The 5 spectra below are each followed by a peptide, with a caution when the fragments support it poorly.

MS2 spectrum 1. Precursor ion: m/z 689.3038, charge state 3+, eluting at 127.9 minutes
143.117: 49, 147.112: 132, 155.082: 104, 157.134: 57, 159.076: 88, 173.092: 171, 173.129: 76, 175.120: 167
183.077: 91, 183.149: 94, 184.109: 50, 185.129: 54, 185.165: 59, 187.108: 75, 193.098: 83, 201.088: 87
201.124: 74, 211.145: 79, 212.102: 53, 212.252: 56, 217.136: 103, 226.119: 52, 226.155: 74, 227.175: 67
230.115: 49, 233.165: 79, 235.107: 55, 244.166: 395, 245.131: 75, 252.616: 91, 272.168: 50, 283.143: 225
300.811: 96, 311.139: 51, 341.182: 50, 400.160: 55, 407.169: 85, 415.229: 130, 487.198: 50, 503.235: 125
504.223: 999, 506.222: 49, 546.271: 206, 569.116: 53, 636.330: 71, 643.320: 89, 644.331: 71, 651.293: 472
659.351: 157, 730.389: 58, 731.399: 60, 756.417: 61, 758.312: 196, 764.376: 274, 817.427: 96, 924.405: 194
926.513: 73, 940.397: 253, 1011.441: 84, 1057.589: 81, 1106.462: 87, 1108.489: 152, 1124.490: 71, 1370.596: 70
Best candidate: unassigned
Measured neutral mass: 2064.890 Da

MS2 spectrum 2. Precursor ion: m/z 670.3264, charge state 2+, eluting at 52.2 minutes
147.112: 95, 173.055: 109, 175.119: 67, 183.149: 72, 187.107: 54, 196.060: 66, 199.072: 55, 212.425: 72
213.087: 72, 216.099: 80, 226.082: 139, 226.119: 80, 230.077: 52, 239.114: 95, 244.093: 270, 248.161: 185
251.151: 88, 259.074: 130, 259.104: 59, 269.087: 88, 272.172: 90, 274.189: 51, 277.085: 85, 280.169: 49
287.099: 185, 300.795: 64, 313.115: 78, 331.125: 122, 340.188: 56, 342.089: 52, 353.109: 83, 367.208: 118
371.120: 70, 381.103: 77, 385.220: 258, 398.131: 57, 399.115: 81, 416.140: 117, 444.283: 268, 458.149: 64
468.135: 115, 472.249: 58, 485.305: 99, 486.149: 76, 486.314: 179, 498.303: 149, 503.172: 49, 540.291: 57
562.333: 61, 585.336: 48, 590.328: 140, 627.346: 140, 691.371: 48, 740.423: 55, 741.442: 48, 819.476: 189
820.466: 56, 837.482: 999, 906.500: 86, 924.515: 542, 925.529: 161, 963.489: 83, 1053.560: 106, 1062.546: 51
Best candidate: GDNQ[Deamidated]SPIELHTK [firm, 99%]
Theoretical neutral mass: 1338.6416 Da; Error: -2.5 ppm; Intensity explained: 63%; Bond coverage: 10 of 11; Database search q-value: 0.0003; Measured neutral mass: 1338.638 Da
Assignments:
- 147.112: y1
- 173.055: b2
- 216.099: int. NQ[Deamidated]-CO
- 230.077: int. DN
- 239.114: int. HT
- 244.093: int. NQ[Deamidated]
- 248.161: y2
- 251.151: int. LH
- 259.104: a3
- 269.087: b3-H2O
- 287.099: b3
- 313.115: int. NQ[Deamidated]S-H2O
- 331.125: int. NQ[Deamidated]S
- 340.188: int. PIE
- 367.208: y3-H2O
- 385.220: y3
- 398.131: b4-H2O
- 399.115: b4-NH3
- 416.140: b4
- 486.149: b5-NH3
- 498.303: y4
- 503.172: b5
- 590.328: int. PIELH
- 627.346: y5
- 740.423: y6
- 819.476: y7-H2O
- 837.482: y7
- 906.500: y8-H2O
- 924.515: y8
- 1053.560: y9

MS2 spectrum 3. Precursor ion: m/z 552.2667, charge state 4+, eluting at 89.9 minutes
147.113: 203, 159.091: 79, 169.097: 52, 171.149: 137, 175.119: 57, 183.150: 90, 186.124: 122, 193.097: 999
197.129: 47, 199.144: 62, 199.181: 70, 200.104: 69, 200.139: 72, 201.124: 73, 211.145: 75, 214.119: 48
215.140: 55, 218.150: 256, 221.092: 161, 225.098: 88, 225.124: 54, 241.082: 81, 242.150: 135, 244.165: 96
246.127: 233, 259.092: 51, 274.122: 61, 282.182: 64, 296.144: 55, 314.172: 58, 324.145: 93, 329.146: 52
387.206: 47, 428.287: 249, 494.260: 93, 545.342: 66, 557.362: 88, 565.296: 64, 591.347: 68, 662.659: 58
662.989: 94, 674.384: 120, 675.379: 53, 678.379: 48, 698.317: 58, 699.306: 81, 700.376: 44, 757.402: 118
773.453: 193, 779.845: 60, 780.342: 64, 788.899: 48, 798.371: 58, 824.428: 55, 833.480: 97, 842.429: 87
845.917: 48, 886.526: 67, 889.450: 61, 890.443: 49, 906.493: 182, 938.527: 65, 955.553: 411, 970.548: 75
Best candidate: GYASHNGPEHWHELYPIAK [firm, 99%]
Theoretical neutral mass: 2205.0392 Da; Error: -0.7 ppm; Intensity explained: 39%; Bond coverage: 8 of 18; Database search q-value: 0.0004; Measured neutral mass: 2205.038 Da; Peptide ends: one end was not made by the enzyme
Assignments:
- 147.113: y1
- 159.091: imm(W)
- 193.097: a2
- 200.139: y2-H2O
- 201.124: y2-NH3
- 218.150: y2
- 221.092: b2
- 274.122: b3-H2O
- 282.182: int. PIA
- 428.287: y4
- 591.347: y5
- 662.659: y17+++
- 662.989: y17+++ M+1
- 788.899: y13++
- 833.480: y7
- 845.917: y14++

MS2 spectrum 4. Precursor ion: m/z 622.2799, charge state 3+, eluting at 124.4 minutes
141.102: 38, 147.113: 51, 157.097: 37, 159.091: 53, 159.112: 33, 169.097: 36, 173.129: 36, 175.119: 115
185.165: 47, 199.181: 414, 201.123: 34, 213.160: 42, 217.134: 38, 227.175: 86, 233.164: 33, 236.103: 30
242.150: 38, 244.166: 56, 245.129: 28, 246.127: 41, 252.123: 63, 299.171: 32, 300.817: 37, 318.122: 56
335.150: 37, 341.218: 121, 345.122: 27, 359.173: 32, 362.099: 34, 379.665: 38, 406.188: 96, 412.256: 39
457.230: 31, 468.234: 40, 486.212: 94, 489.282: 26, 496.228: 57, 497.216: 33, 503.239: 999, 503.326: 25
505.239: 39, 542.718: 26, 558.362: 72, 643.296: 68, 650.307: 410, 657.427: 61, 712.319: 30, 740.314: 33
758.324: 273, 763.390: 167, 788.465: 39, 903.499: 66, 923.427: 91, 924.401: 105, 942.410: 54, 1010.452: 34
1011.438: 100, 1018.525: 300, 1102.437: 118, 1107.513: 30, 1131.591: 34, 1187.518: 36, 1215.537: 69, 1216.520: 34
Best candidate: PFNHFDPSC[Carbamidomethyl]LFPAC[Carbamidomethyl]R [firm, 99%]
Theoretical neutral mass: 1863.8185 Da; Error: -0.3 ppm; Intensity explained: 60%; Bond coverage: 13 of 14; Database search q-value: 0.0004; Measured neutral mass: 1863.818 Da; Peptide ends: one end was not made by the enzyme
Assignments:
- 141.102: int. PA-CO
- 169.097: int. PA
- 175.119: y1
- 217.134: a2
- 245.129: b2
- 252.123: y4++
- 318.122: y2-NH3
- 335.150: y2
- 345.122: int. PSC[Carbamidomethyl]
- 359.173: b3
- 379.665: b6++
- 406.188: y3
- 468.234: a4
- 486.212: y4-NH3
- 496.228: b4
- 497.216: y8-NH3++
- 503.239: y4
- 542.718: b9-H2O++
- 643.296: b5
- 650.307: y5
- 740.314: b6-H2O
- 758.324: b6
- 763.390: y6
- 923.427: y7
- 924.401: b8-H2O
- 942.410: b8
- 1010.452: y8
- 1102.437: b9
- 1107.513: y9
- 1215.537: b10

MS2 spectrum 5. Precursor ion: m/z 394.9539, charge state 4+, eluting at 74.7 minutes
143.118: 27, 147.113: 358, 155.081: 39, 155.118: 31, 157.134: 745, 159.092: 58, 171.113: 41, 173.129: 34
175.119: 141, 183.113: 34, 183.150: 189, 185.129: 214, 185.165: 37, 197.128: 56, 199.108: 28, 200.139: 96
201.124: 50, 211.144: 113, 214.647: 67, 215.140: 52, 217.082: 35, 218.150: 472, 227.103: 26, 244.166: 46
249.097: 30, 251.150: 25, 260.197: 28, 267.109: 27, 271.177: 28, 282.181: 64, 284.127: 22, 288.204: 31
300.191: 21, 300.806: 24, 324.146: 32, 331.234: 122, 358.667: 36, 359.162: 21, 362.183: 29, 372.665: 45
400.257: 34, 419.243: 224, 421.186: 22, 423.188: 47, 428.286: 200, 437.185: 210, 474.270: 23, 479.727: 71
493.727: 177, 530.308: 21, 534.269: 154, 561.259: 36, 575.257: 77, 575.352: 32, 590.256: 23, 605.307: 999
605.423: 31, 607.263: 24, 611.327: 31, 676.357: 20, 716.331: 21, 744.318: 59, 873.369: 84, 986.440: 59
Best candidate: GPEHWHELYPIAK [firm, 99%]
Theoretical neutral mass: 1575.7834 Da; Error: +2.0 ppm; Intensity explained: 37%; Bond coverage: 11 of 12; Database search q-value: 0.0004; Measured neutral mass: 1575.786 Da; Peptide ends: one end was not made by the enzyme
Assignments:
- 147.113: y1
- 155.081: b2
- 159.092: imm(W)
- 200.139: y2-H2O
- 201.124: y2-NH3
- 214.647: y4++
- 218.150: y2
- 282.181: int. PIA
- 284.127: b3
- 331.234: y3
- 372.665: b6++
- 421.186: b4
- 428.286: y4
- 437.185: b7++
- 493.727: b8++
- 575.257: b9++
- 607.263: b5
- 716.331: a6
- 744.318: b6
- 873.369: b7
- 986.440: b8

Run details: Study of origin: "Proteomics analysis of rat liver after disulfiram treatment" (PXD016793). Species of origin: Rattus norvegicus. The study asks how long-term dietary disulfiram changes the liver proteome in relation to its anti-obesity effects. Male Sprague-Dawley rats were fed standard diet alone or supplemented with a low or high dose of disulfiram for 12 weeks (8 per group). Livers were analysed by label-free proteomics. The peptides result from digestion with trypsin. MS2 spectra: HCD, acquired on Q Exactive.